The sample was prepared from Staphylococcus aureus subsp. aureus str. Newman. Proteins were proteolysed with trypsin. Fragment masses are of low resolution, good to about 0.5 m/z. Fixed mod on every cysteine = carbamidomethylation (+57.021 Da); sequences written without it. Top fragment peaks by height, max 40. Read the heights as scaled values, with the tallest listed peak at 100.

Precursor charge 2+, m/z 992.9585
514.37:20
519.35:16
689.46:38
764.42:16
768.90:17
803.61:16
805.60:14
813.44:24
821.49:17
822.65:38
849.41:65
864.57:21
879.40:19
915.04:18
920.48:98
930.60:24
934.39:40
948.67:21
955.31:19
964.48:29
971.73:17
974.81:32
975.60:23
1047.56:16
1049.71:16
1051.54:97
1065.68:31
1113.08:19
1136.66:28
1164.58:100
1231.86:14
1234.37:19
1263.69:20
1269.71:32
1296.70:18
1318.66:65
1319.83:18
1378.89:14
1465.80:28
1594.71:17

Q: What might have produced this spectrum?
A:
* YDQLSDVLMACGIQSER 0.99

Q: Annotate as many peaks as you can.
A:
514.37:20 [unknown]
519.35:16 [y4+]
689.46:38 [y6+]
764.42:16 [unknown]
768.90:17 [unknown]
803.61:16 [unknown]
805.60:14 [unknown]
813.44:24 [unknown]
821.49:17 [b7+]
822.65:38 [unknown]
849.41:65 [y7+]
864.57:21 [unknown]
879.40:19 [unknown]
915.04:18 [unknown]
920.48:98 [y8+]
930.60:24 [unknown]
934.39:40 [b8+]
948.67:21 [unknown]
955.31:19 [unknown]
964.48:29 [unknown]
971.73:17 [unknown]
974.81:32 [unknown]
975.60:23 [unknown]
1047.56:16 [b9-H2O+]
1049.71:16 [unknown]
1051.54:97 [y9+]
1065.68:31 [b9+]
1113.08:19 [unknown]
1136.66:28 [b10+]
1164.58:100 [y10+]
1231.86:14 [unknown]
1234.37:19 [unknown]
1263.69:20 [y11+]
1269.71:32 [unknown]
1296.70:18 [b11+]
1318.66:65 [unknown]
1319.83:18 [unknown]
1378.89:14 [y12+]
1465.80:28 [y13+]
1594.71:17 [b14+]

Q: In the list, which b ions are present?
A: b7, b8, b9, b10, b11 and b14.

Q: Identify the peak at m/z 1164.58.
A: m/z 1164.58, ion y10+, the last 10 residues (LMACGIQSER), charge 1+.